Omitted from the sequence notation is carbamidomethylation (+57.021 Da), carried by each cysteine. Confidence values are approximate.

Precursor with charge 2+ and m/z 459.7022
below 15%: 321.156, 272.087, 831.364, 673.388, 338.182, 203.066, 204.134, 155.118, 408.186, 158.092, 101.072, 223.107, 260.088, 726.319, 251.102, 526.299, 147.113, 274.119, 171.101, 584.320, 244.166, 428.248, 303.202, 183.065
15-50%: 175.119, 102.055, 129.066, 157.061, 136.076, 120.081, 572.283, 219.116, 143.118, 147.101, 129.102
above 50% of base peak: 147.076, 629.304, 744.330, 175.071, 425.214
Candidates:
1. SSDGFSYR | confident
Modifications: none
Elemental formula: C39H55N11O15
Calculated monoisotopic mass: 917.3879 Da
Precursor mass error: +2.1 ppm
Share of listed intensity explained: 72%
Bond coverage: 7 of 7
Annotated peaks: {"120.08": "F immonium", "136.08": "Y immonium", "147.08": "a2", "157.06": "b2-18", "158.09": "y1-17", "175.07": "b2", "175.12": "y1", "203.07": "internal-SD", "223.11": "internal-SY-28", "251.10": "internal-SY", "260.09": "internal-SDG", "272.09": "b3-18", "321.16": "y2-17", "338.18": "y2", "408.19": "y3-17", "425.21": "y3", "572.28": "y4", "629.30": "y5", "726.32": "y6-18", "744.33": "y6", "831.36": "y7"}

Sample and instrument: The sample originates from Chlamydomonas reinhardtii. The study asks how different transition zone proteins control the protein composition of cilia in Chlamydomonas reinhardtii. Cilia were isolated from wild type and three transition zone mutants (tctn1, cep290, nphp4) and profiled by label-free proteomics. Cilia isolated by pH shock deciliation and sucrose gradient; RIPA lysis, acetone precipitation, reduction/alkylation, trypsin digestion in SDC; nano-LC C18 (EASY-nLC1200) on Q Exactive HF-X, DDA top 20 HCD; label-free quantification. Conditions of this sample: strain: 21gr (CC-1690, mt+); genotype: wild type; material: cilia. The proteins were cleaved with trypsin. Tandem mass spectra were obtained by HCD.